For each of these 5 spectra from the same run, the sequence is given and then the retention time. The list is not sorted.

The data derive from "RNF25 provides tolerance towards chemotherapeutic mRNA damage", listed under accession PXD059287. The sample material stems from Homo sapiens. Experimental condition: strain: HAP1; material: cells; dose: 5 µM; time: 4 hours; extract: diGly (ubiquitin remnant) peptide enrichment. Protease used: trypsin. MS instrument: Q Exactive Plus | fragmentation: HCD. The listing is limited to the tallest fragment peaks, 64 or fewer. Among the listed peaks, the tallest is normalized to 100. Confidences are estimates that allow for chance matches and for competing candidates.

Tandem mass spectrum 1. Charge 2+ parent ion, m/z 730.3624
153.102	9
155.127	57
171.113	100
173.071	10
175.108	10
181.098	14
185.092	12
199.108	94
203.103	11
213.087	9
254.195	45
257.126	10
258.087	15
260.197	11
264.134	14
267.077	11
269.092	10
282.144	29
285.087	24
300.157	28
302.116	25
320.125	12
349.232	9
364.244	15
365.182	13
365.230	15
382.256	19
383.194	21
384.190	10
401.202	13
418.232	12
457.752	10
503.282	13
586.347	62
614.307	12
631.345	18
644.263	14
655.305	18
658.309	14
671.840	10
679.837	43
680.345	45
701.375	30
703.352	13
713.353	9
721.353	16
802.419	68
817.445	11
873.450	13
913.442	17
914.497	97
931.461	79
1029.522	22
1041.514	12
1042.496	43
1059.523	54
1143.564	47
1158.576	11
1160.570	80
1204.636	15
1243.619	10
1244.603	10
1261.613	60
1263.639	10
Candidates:
1) TPTTQETDGFQVK(+8.01) | very strong
Marked peaks: {"155.13": "y1", "171.11": "a2", "175.11": "internal TT-CO", "181.10": "b2-H2O", "185.09": "internal TT-H2O", "199.11": "b2", "203.10": "internal TT", "254.20": "y2", "282.14": "b3-H2O", "300.16": "b3", "320.13": "internal DGF", "364.24": "y3-H2O", "365.23": "y3-NH3", "382.26": "y3", "383.19": "b4-H2O", "401.20": "b4", "586.35": "y5", "658.31": "b6", "679.84": "y12^2+", "680.35": "y12^2+ isotope", "701.38": "y6", "721.35": "precursor-H2O^2+", "802.42": "y7", "913.44": "y8-H2O", "931.46": "y8", "1041.51": "y9-H2O", "1042.50": "y9-NH3", "1059.52": "y9", "1160.57": "y10", "1243.62": "y11-H2O", "1244.60": "y11-NH3", "1261.61": "y11"}
tR = 36.0 min

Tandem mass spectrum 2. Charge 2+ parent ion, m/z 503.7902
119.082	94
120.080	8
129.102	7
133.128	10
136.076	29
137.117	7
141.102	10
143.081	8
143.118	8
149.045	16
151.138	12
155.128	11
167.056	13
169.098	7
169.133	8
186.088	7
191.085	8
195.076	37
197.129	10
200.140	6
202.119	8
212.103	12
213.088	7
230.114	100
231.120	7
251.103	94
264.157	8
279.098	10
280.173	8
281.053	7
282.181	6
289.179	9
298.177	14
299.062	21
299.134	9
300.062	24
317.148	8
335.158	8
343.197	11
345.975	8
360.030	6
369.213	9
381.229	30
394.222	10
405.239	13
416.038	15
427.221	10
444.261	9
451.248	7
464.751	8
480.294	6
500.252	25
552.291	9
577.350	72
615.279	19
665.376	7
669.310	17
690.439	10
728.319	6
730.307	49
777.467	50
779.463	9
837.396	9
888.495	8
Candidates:
1) TQSLPVTEK(+4.03) | very strong
Marked peaks: {"133.13": "y1-H2O", "151.14": "y1", "202.12": "a2", "212.10": "b2-H2O", "213.09": "b2-NH3", "230.11": "b2", "280.17": "y5-H2O^2+", "289.18": "y5^2+", "298.18": "internal SLP", "299.13": "b3-H2O", "317.15": "b3", "381.23": "y3", "427.22": "internal PVTE", "444.26": "y8-H2O^2+", "480.29": "y4", "577.35": "y5", "690.44": "y6", "777.47": "y7", "888.50": "y8-NH3"}
tR = 28.9 min

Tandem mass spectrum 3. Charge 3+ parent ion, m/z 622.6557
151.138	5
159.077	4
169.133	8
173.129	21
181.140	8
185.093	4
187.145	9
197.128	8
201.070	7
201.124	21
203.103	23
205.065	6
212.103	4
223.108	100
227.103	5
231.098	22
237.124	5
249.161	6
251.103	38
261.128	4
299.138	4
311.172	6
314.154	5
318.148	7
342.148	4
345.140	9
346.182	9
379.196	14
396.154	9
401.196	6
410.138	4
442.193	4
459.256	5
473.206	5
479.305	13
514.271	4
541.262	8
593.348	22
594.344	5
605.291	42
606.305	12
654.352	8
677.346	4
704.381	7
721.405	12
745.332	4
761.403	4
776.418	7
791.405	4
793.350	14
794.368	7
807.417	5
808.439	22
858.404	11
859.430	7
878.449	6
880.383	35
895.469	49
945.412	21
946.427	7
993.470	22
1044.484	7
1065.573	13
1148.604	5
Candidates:
1) TENPVIM(+15.99)GLSSQNGQLR(+6.02) | very strong
Marked peaks: {"181.14": "y1", "203.10": "a2", "231.10": "b2", "311.17": "internal NPV", "318.15": "internal IM(+15.99)G", "345.14": "b3", "442.19": "b4", "479.31": "y4", "514.27": "internal PVIM(+15.99)G", "541.26": "b5", "593.35": "y5", "654.35": "b6", "704.38": "y6-NH3", "721.41": "y6", "761.40": "y14^2+", "791.41": "y7-NH3", "808.44": "y7", "858.40": "b8", "878.45": "y8-NH3", "895.47": "y8", "1065.57": "y10"}
tR = 51.2 min

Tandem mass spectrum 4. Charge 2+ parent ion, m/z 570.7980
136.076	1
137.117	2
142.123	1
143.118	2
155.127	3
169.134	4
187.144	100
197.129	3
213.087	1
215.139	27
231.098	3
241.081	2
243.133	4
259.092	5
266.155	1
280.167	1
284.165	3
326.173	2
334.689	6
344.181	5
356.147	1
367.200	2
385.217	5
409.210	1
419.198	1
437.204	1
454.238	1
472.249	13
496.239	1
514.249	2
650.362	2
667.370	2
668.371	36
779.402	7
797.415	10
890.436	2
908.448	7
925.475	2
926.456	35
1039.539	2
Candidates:
1) TLEEPVSTEK(+8.01) | very strong
Marked peaks: {"137.12": "y1-H2O", "155.13": "y1", "187.14": "a2", "197.13": "b2-H2O", "213.09": "internal TE-H2O", "215.14": "b2", "231.10": "internal TE", "241.08": "internal EE-H2O", "243.13": "internal LE", "259.09": "internal EE", "326.17": "b3-H2O", "334.69": "y6^2+", "344.18": "b3", "356.15": "internal EEP", "385.22": "y3", "454.24": "y4-H2O", "472.25": "y4", "514.25": "internal PVSTE", "650.36": "y6-H2O", "668.37": "y6", "779.40": "y7-H2O", "797.42": "y7", "908.45": "y8-H2O", "926.46": "y8", "1039.54": "y9"}
tR = 28.7 min

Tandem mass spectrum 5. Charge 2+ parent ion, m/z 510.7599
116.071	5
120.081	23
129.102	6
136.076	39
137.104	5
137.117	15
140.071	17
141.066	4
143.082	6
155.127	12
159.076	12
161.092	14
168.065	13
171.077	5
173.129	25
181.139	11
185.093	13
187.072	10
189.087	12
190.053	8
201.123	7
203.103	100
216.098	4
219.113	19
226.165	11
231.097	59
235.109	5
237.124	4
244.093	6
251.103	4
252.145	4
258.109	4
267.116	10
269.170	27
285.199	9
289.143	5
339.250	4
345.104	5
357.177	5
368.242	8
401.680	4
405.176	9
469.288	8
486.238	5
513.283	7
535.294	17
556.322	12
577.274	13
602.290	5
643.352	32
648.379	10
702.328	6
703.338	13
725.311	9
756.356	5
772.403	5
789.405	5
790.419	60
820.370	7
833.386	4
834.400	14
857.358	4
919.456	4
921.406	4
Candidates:
1) TEFSSTVNK(+8.01) | very strong
Marked peaks: {"120.08": "Imm-F", "137.12": "y1-H2O", "155.13": "y1", "161.09": "internal ST-CO", "171.08": "internal ST-H2O", "173.13": "internal TV-CO", "189.09": "internal ST", "201.12": "internal TV", "203.10": "a2", "231.10": "b2", "235.11": "internal FS", "252.15": "y2-NH3", "269.17": "y2", "368.24": "y3", "469.29": "y4", "556.32": "y5", "643.35": "y6", "772.40": "y7-H2O", "790.42": "y7", "919.46": "y8"}
tR = 24.9 min